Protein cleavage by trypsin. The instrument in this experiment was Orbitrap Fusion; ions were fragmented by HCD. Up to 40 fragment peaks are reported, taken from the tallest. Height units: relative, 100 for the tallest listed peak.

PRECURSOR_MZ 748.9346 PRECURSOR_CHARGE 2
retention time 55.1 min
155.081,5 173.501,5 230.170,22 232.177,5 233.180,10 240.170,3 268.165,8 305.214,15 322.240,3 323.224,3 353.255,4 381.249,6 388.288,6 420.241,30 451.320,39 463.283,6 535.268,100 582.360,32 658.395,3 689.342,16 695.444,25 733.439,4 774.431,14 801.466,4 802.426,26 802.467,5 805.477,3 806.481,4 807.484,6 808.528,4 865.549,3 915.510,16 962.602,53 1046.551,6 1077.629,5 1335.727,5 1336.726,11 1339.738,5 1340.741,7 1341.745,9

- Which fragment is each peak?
  155.08 int PG, 268.17 int PGI, 305.21 cleaved tag, 381.25 int PGII, 420.24 b1, 451.32 y1, 535.27 b2, 582.36 y2, 689.34 b4, 695.44 y3, 774.43 a5, 802.43 b5, 808.53 y4, 865.55 y5, 915.51 b6, 962.60 y6, 1046.55 b7, 1077.63 y7

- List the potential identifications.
  - [TMTpro]-DDPGIIMK[TMTpro] [99%]

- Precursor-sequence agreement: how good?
  The calculated m/z is 748.9355, so the error is -1.3 ppm.

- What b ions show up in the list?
  b1, b2, b4, b5, b6 and b7.

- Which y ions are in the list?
  y1, y2, y3, y4, y5, y6 and y7.